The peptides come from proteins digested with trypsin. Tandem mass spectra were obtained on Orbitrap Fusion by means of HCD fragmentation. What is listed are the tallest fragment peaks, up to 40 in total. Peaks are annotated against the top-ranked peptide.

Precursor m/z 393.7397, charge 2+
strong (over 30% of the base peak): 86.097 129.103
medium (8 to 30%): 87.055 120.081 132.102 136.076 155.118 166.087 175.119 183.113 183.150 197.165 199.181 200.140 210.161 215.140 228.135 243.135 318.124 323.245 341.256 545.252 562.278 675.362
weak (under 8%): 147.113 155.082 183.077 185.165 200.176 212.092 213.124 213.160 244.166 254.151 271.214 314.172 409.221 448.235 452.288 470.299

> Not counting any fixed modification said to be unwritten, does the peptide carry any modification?
No, none to report.

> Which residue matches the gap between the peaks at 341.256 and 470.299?
The gap is 129.043, which matches glutamate (E), residue mass 129.043.

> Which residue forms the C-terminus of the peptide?
L/I, that is, leucine or isoleucine.

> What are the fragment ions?
132.10 -> y_1; 341.26 -> b_3; 470.30 -> b_4; 228.14 -> y_2-H2O; 210.16 -> b_2-H2O; 323.25 -> b_3-H2O; 452.29 -> b_4-H2O; 200.18 -> a_2; 314.17 -> internal-LEA; 86.10 -> immonium L/I; 87.06 -> immonium N

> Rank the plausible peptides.
1. KVLEANI (confidence 0.95)